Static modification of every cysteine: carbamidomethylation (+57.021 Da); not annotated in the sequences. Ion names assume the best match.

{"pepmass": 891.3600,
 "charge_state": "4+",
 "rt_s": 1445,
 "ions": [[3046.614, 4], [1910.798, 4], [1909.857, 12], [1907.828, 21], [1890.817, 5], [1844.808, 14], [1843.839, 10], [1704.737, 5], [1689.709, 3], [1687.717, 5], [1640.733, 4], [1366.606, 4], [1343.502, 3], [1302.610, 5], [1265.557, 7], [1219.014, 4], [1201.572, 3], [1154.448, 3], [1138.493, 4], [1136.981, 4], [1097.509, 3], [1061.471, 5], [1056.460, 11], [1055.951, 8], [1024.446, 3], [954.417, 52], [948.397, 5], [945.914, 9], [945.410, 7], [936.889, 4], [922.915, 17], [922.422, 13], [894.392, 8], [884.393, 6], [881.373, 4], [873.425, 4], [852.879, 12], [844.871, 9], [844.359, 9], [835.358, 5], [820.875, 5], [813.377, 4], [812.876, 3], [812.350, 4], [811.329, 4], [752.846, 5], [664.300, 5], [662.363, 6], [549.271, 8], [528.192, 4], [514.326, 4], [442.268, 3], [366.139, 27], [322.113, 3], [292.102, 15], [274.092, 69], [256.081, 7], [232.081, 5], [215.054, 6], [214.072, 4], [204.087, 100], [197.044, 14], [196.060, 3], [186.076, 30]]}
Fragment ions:
y4 549.271
y5 664.300
y6 811.329
y7 948.397
y8 1061.471
y10 1265.557
y11 1366.606
y7-CH4SO 884.393
y11-CH4SO 1302.610
b3-NH3 322.113
HexNAc-H2O oxonium 186.076
HexNAc oxonium 204.087
HexHexNAc oxonium 366.139
Hex2HexNAc oxonium 528.192
Y0 2+ 852.879
Y1 2+ 954.417
Y2 2+ 1055.951
Y3 2+ 1136.981
Y0 1704.737
Y1 1907.828
Y2 2+ 13C 1056.460
Best candidate: SNHTGFLHM[Oxidation]DCEIK carrying about 1858 Da of N-glycan of unsettled composition
Chance of being right: 0.90

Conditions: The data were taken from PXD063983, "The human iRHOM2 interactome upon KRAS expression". This sample is of Homo sapiens origin. Experimental condition: material: cells (anti-HA immunoprecipitate); genotype: HA-iRhom2 wild type; treatment: GFP control; medium: DMEM high glucose with 10% FBS; extract: anti-HA pull-down, on-bead tryptic digest. Cleavage enzyme: trypsin. Acquisition: HCD on Q Exactive.